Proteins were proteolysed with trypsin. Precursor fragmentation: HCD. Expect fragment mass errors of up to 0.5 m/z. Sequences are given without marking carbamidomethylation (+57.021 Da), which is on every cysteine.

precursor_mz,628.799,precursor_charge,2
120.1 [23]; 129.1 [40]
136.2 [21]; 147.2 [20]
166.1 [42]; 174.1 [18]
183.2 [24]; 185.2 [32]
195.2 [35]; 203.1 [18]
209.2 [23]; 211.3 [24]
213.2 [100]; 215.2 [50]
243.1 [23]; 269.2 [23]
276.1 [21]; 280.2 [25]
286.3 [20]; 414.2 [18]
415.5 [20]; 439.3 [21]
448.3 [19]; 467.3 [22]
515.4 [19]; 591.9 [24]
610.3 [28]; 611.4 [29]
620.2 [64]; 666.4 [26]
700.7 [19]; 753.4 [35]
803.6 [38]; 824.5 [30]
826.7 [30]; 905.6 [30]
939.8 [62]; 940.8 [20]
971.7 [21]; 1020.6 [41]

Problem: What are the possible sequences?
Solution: VDAFASAGAEYR
Posterior probability: 99%
Also possible: none

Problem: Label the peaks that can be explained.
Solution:
- 120.1: Imm-F
- 136.2: Imm-Y
- 215.2: b2+
- 286.3: b3+
- 415.5: b4-H2O+
- 467.3: y3+
- 620.2: precursor-H2O++
- 666.4: y6+
- 753.4: y7+
- 824.5: y8+
- 971.7: y9+

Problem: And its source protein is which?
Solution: Uncharacterized protein (DR_1842, Q9RTC3), residues 84 to 95.